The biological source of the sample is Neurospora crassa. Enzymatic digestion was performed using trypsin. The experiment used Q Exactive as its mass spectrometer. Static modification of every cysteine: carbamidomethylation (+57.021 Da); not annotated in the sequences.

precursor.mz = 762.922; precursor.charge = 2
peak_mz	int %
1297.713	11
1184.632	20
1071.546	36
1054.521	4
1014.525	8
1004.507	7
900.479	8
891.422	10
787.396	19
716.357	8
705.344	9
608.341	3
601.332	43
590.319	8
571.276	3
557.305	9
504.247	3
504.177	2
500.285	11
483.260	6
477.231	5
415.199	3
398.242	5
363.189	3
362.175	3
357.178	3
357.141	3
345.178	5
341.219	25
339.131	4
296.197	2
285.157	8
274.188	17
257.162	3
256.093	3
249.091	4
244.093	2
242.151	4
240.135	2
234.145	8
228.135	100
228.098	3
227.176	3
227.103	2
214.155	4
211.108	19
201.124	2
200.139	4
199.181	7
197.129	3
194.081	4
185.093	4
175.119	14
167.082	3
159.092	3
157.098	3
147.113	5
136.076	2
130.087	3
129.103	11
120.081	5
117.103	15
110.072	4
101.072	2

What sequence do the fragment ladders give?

The neutral mass calculated from the precursor m/z 762.922 and charge 2+ is 1523.829 Da.

Reading from the C-terminal end, the y series starts at water plus a proton (19.018):
y1 175.119: +156.101 = R
y2 274.188: +99.069 = V
y4 500.285: +226.097 = perhaps E + P (order unknown)
y5 601.332: +101.047 = T
y6 716.357: +115.025 = D
y7 787.396: +71.039 = A
y8 900.479: +113.083 = L/I
y9 1014.525: +114.046 = N
y10 1071.546: +57.021 = G
y11 1184.632: +113.086 = L/I
y12 1297.713: +113.081 = L/I
Beyond the last y ion, up to the whole peptide (MH+): 227.12 = perhaps A + R, or L/I + N, or Q + V (order unknown)

Starting from a proton (1.007), the b series reads from the N-terminus:
b2 228.135: +227.128 = perhaps A + R, or L/I + N, or Q + V (order unknown)
b3 341.219: +113.084 = L/I

Together the steps give <227.128>LLGNLADT<226.097>VR, with each open stretch written as its mass. Read L as L or I.

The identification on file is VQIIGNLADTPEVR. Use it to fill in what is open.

- VQ: calculated 227.127, observed 227.128
- PE: calculated 226.095, observed 226.097
Whole peptide: calculated 1523.831 Da, measured 1523.829.

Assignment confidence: firm
Explained peaks: y1+ = 175.119; y2+ = 274.188; y4+ = 500.285; y5+ = 601.332; y6+ = 716.357; y7+ = 787.396; y8+ = 900.479; y9+ = 1014.525; y10+ = 1071.546; y11+ = 1184.632; y12+ = 1297.713; b2+ = 228.135; b3+ = 341.219; y2-NH3+ = 257.162; y4-NH3+ = 483.260; y10-NH3+ = 1054.521; b2-NH3+ = 211.108; b6-NH3+ = 608.341; a2+ = 200.139; internal II-CO = 199.181; internal QI-CO = 214.155; internal PE = 227.103; internal II = 227.176; internal QI = 242.151; internal IGN = 285.157; internal IIGN = 398.242; imm Q = 101.072